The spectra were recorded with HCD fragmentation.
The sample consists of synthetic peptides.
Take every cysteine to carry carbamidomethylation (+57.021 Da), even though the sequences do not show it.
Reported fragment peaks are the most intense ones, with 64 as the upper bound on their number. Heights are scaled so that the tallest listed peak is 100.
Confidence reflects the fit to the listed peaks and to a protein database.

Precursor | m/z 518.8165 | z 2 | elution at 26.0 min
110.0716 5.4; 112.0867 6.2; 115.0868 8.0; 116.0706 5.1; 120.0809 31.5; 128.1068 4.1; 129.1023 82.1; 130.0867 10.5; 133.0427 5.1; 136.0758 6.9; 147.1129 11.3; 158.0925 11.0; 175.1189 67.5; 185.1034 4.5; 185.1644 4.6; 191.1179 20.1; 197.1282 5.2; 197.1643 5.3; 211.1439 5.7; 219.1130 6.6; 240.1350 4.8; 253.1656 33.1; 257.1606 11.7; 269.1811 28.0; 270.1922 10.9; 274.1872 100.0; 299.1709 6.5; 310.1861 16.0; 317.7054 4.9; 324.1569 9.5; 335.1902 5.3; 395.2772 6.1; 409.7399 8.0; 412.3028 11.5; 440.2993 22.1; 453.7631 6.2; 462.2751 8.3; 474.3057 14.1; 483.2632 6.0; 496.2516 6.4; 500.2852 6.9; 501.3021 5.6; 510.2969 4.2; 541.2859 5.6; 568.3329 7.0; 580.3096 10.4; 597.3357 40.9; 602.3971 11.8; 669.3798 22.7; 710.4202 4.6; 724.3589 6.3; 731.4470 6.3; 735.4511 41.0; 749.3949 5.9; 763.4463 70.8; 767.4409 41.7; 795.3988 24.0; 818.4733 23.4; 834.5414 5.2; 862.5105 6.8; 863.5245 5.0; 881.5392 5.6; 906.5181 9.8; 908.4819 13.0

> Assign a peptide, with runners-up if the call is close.
IRGLPPEVR
Match confidence: high, 99%

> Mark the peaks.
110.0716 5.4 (n/a); 112.0867 6.2 (imm. R-NH3); 115.0868 8.0 (n/a); 116.0706 5.1 (n/a); 120.0809 31.5 (n/a); 128.1068 4.1 (n/a); 129.1023 82.1 (n/a); 130.0867 10.5 (n/a); 133.0427 5.1 (n/a); 136.0758 6.9 (n/a); 147.1129 11.3 (n/a); 158.0925 11.0 (y1-NH3); 175.1189 67.5 (y1); 185.1034 4.5 (n/a); 185.1644 4.6 (n/a); 191.1179 20.1 (n/a); 197.1282 5.2 (n/a); 197.1643 5.3 (n/a); 211.1439 5.7 (int LP); 219.1130 6.6 (n/a); 240.1350 4.8 (n/a); 253.1656 33.1 (b2-NH3); 257.1606 11.7 (y2-NH3); 269.1811 28.0 (b5++); 270.1922 10.9 (b2); 274.1872 100.0 (y2); 299.1709 6.5 (y5++); 310.1861 16.0 (b3-NH3); 317.7054 4.9 (b6++); 324.1569 9.5 (int PPE); 335.1902 5.3 (n/a); 395.2772 6.1 (n/a); 409.7399 8.0 (n/a); 412.3028 11.5 (a4); 440.2993 22.1 (b4); 453.7631 6.2 (y8-NH3++); 462.2751 8.3 (y8++); 474.3057 14.1 (n/a); 483.2632 6.0 (n/a); 496.2516 6.4 (n/a); 500.2852 6.9 (y4); 501.3021 5.6 (n/a); 510.2969 4.2 (n/a); 541.2859 5.6 (n/a); 568.3329 7.0 (n/a); 580.3096 10.4 (y5-NH3); 597.3357 40.9 (y5); 602.3971 11.8 (n/a); 669.3798 22.7 (n/a); 710.4202 4.6 (y6); 724.3589 6.3 (n/a); 731.4470 6.3 (n/a); 735.4511 41.0 (a7); 749.3949 5.9 (n/a); 763.4463 70.8 (b7); 767.4409 41.7 (y7); 795.3988 24.0 (n/a); 818.4733 23.4 (n/a); 834.5414 5.2 (n/a); 862.5105 6.8 (b8); 863.5245 5.0 (n/a); 881.5392 5.6 (n/a); 906.5181 9.8 (y8-NH3); 908.4819 13.0 (n/a)

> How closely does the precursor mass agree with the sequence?
m/z calculated: 518.8167. Resulting error: -0.4 ppm.

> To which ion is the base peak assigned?
The peak at m/z 274.1872 is the ion y2, which here means the last 2 residues (VR), charge 1+.

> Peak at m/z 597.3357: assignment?
m/z 597.3357, ion y5, the last 5 residues (PPEVR), charge 1+.